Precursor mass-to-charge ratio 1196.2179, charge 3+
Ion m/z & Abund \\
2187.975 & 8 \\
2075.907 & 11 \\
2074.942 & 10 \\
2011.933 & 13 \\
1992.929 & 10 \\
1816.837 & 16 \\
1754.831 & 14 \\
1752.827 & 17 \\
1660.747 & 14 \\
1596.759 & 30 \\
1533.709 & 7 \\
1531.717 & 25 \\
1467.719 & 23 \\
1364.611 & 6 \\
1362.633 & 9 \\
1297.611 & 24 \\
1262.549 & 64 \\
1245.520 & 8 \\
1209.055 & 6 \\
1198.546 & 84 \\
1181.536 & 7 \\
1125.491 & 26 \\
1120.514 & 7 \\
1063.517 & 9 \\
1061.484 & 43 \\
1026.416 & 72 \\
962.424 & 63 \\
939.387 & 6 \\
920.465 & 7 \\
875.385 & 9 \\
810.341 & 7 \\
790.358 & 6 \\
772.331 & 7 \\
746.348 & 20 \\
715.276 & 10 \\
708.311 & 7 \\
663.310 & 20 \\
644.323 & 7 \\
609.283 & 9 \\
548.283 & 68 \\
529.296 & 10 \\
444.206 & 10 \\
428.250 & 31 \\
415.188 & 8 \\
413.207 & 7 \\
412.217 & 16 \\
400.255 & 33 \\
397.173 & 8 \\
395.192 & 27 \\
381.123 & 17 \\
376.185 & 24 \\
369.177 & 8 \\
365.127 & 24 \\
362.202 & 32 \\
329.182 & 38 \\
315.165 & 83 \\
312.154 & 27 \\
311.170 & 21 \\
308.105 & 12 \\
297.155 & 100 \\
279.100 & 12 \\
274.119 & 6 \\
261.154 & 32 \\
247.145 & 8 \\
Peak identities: 261.154 -> y2 +NK; 362.202 -> y3 +T; 548.283 -> y4 +W; 663.310 -> y5 +D; 810.341 -> y6 +M(ox); 939.387 -> y7 +E; 1026.416 -> y8 +S; 1125.491 -> y9 +V; 1262.549 -> y10 +H; 1531.717 -> y13 +GLV; 1660.747 -> y14 +E; 1816.837 -> y16 +GV; 2074.942 -> y18 +EE; 315.165 -> b3 +VTN; 428.250 -> b4 +L; 529.296 -> b5 +T; 644.323 -> b6 +D; 746.348 -> y6-CH4SO; 875.385 -> y7-CH4SO; 962.424 -> y8-CH4SO; 1061.484 -> y9-CH4SO; 1198.546 -> y10-CH4SO; 1245.520 -> y10-NH3; 1297.611 -> y11-CH4SO; 1467.719 -> y13-CH4SO; 1596.759 -> y14-CH4SO; 297.155 -> b3-H2O; 790.358 -> b7-NH3; 400.255 -> a4; 247.145 -> internal FV; 308.105 -> internal C(cam)F; 311.170 -> internal TNL-H2O; 329.182 -> internal TNL; 365.127 -> internal GC(cam)F; 376.185 -> internal FVE; 381.123 -> internal YGC(cam); 444.206 -> internal NLTD
Sequences that fit: {"VTNLTDYGC(cam)FVEIEEGVEGLVHVSEM(ox)DWTNK": "99%"}
Mods: carbamidomethylation on C9 and oxidation on M26; Calculated monoisotopic mass: 3585.6280 Da; Mass error: +1.1 ppm; Explained intensity: 80%; Bonds covered: 17 of 30; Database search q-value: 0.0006; Observed mass: 3585.632 Da; Order not shown by the fragments: V1-N3, Y7-I13, G16-V17, G19-V21, N30-K31

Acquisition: Proteins were digested with trypsin.